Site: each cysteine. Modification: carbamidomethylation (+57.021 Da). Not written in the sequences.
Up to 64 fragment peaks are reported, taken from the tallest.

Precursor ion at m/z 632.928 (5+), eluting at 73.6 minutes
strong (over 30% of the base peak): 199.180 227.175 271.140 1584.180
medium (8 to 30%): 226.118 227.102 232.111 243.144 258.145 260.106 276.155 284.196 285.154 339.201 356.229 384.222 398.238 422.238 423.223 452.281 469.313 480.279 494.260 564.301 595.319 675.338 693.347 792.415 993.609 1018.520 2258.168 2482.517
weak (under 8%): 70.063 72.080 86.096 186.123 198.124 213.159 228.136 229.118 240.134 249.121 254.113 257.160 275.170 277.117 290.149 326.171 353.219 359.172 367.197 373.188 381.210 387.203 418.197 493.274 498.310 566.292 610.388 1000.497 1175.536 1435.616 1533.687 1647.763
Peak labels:
275.170 y(2) +QK
422.238 y(3) +F
493.274 y(4) +A
693.347 y(6) +Q[Deamidated]A
792.415 y(7) +V
566.292 y(10)++ +NPQ
227.175 b(2) +LL
284.196 b(3) +G
398.238 b(4) +N
610.388 b(6) +VL
257.160 y(2)-H2O
258.145 y(2)-NH3
1000.497 y(9)-NH3
381.210 b(4)-NH3
480.279 b(5)-NH3
199.180 a(2)
271.140 GNV internal
285.154 LGN internal
290.149 AAF internal
359.172 VCV internal
373.188 LVC internal
384.222 LGNV internal
70.063 immonium P
72.080 immonium V
86.096 immonium L/I
Possible sequences: {"LLGNVLVCVLAHHFGHDFNPQVQ[Deamidated]AAFQK": 0.90}
Modified residues: deamidation on Q23
Calculated mass: 3159.6076 Da
Share of listed intensity explained: 49%
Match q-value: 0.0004
Measured neutral mass: 3159.604 Da
Order not fixed by the main ion series: V5-L6, V7-F18, N19-Q21, Q23-A24, Q27-K28

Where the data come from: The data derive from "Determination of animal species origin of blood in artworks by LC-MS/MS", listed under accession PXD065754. Experimental condition: extract: tryptic peptide digest. Peptides were generated by digestion with trypsin. Measurements were performed with timsTOF HT as the instrument.